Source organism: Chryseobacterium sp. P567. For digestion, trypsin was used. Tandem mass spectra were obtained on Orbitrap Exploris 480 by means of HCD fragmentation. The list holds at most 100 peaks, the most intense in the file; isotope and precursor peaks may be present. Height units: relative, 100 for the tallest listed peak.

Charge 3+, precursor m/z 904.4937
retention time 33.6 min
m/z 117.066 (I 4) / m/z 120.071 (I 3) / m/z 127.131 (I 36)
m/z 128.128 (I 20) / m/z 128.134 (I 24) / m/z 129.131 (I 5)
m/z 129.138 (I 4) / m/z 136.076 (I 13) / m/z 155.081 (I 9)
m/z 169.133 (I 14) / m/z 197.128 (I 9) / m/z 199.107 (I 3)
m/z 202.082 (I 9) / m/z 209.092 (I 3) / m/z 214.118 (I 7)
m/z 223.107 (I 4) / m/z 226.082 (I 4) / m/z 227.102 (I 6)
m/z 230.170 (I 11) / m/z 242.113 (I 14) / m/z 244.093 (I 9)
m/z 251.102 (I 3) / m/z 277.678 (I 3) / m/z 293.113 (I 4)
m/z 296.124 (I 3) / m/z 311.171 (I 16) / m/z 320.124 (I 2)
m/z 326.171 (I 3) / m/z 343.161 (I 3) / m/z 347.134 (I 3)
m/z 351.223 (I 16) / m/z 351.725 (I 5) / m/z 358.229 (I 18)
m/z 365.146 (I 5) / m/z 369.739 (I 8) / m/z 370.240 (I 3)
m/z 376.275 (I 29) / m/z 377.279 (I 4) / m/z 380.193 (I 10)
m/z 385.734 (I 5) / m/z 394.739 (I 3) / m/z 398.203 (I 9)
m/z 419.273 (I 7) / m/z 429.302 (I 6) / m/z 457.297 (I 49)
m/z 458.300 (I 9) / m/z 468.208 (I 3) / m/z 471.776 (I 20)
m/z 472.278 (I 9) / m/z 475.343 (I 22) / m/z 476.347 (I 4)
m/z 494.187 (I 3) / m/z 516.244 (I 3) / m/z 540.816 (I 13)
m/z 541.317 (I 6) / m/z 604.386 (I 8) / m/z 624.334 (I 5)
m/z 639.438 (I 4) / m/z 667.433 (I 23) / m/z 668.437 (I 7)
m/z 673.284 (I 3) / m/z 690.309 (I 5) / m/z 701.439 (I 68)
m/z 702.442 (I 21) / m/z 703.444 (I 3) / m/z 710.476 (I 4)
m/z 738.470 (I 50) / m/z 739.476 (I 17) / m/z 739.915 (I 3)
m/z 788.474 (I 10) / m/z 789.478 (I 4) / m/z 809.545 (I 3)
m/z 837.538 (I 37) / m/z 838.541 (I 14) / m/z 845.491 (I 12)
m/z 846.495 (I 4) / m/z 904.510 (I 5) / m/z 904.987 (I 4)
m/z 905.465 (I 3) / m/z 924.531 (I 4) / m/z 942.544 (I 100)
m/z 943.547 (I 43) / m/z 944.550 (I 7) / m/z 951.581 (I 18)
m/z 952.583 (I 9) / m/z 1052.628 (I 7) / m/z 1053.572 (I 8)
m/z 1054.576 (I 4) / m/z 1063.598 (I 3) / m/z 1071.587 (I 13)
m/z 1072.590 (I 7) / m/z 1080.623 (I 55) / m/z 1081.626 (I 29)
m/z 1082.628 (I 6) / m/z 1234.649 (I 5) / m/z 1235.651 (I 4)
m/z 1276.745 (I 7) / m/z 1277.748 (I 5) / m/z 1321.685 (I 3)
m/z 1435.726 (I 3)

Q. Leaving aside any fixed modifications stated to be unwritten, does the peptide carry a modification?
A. Yes, the peptide has a TMT 6/10/11-plex tag on the N-terminus and a TMT 6/10/11-plex tag on K21.

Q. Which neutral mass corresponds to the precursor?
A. M = (m/z − 1.00728) × 3 = 2710.459 Da.

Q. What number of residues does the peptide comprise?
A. 21 amino acid residues.

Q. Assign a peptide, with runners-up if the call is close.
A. [+229.1629]-QVPLAVNEPVNSYEPGSPEVK[+229.1629]
Probability: 99%

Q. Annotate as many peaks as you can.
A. 942.544 [y7], 701.439 [y4], 1080.623 [b8], 738.470 [b5], 457.297 [b2], 943.547 [y7 isotope], 837.538 [b6], 127.131 [reporter], 1081.626 [b8 isotope], 376.275 [y1], 128.134 [reporter], 667.433 [b4], 475.343 [y2], 702.442 [y4 isotope], 128.128 [reporter], 471.776 [y7(2+)], 951.581 [b7], 358.229 [b1], 739.476 [b5 isotope], 351.223 [y4(2+)], 311.171 [PVN internal], 169.133 [VP-CO internal], 838.541 [b6 isotope], 242.113 [PGS internal], 136.076 [imm(Y)], 1071.587 [y8], 845.491 [y6], 230.170 [tag ion], 788.474 [y5], 244.093 [NE internal], 197.128 [VP internal], 398.203 [PVNS internal], 155.081 [PG internal], 458.300 [b2 isotope], 472.278 [y7(2+) isotope], 202.082 [NS internal], 952.583 [b7 isotope], 1053.572 [y8-H2O], 604.386 [y3], 1052.628 [a8], 944.550 [y7 2nd isotope], 1276.745 [b10], 214.118 [VN internal], 1072.590 [y8 isotope], 668.437 [b4 isotope], 227.102 [EP internal], 429.302 [a2], 1082.628 [b8 2nd isotope], 385.734 [y5-H2O(2+)], 129.131 [reporter], 1234.649 [y9], 351.725 [y4(2+) isotope], 365.146 [NSY internal], 1277.748 [b10 isotope], 690.309 [PVNSYE internal], 624.334 [PLAVNE internal], 1054.576 [y8-H2O isotope], 710.476 [a5], 846.495 [y6 isotope], 476.347 [y2 isotope], 924.531 [y7-H2O], 226.082 [NE-H2O internal], 129.138 [reporter], 639.438 [a4], 223.107 [SY-CO internal], 377.279 [y1 isotope], 789.478 [y5 isotope], 293.113 [YE internal], 1235.651 [y9 isotope], 1063.598 [b8-NH3], 1321.685 [y10], 209.092 [EP-H2O internal], 394.739 [y5(2+)], 199.107 [EP-CO internal], 809.545 [a6], 343.161 [VNE internal], 494.187 [NSYE internal], 347.134 [NSY-H2O internal], 468.208 [PGSPE internal], 1435.726 [y11], 251.102 [SY internal], 703.444 [y4 2nd isotope], 326.171 [EPV internal]

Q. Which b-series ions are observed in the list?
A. b1, b2, b4, b5, b6, b7, b8 and b10.

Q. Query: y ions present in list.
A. y1, y2, y3, y4, y5, y6, y7, y8, y9, y10 and y11.

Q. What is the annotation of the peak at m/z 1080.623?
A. For m/z 1080.623, the assignment is b8: the first 8 residues (QVPLAVNE), charge 1+.